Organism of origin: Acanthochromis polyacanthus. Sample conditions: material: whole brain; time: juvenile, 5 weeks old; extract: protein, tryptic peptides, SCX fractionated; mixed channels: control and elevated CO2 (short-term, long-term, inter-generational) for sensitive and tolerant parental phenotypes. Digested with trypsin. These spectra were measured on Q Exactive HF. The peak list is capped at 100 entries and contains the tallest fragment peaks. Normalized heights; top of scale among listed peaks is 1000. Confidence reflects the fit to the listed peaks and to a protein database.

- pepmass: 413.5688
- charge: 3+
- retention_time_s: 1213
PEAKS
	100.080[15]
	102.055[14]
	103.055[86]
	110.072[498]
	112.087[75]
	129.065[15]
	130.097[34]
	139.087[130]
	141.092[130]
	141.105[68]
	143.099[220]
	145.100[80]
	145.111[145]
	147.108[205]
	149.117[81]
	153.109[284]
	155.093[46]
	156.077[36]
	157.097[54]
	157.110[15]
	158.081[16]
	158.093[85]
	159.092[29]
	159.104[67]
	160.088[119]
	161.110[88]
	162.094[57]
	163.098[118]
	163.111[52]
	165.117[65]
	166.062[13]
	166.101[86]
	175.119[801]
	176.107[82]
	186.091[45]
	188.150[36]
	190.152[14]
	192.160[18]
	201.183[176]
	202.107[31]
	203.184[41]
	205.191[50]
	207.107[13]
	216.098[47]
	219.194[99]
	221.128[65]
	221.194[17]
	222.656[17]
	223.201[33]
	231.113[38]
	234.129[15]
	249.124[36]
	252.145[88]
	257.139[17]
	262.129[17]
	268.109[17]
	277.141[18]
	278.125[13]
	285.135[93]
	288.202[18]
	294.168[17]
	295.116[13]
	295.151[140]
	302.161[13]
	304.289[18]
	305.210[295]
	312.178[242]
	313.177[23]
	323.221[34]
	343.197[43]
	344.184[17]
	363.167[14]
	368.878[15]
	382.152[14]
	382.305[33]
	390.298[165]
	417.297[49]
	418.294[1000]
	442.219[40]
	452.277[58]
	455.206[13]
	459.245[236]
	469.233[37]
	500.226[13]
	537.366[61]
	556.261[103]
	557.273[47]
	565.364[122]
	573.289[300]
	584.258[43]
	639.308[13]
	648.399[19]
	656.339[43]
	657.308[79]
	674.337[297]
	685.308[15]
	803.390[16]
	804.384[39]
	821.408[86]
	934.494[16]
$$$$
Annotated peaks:
- 175.119: y1
- 312.178: y2
- 459.245: y3
- 573.289: y4
- 674.337: y5
- 821.408: y6
- 418.294: b1
- 565.364: b2
- 157.110: y1-H2O
- 158.093: y1-NH3
- 294.168: y2-H2O
- 295.151: y2-NH3
- 442.219: y3-NH3
- 556.261: y4-NH3
- 657.308: y5-NH3
- 803.390: y6-H2O
- 804.384: y6-NH3
- 648.399: b3-H2O
- 390.298: a1
- 537.366: a2
- 216.098: internal TN
- 221.128: internal FT-CO
- 231.113: internal FT-H2O
- 249.124: internal FT
- 257.139: internal FH-CO
- 285.135: internal FH
- 363.167: internal FTN
- 500.226: internal TNFH
- 110.072: imm(H)
- 112.087: imm(R-NH3)
- 305.210: tag ion
Candidates:
#1 [+304.2054]-LFTNFHR (confidence 85%)
#2 [+304.2054]-IFTNFHR (confidence 15%)
Mods: an iTRAQ 8-plex tag on the N-terminus
Calculated mass: 1237.6874 Da
Error: -2.3 ppm
Bonds covered: 6 of 6
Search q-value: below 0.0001
Order taken from the database: none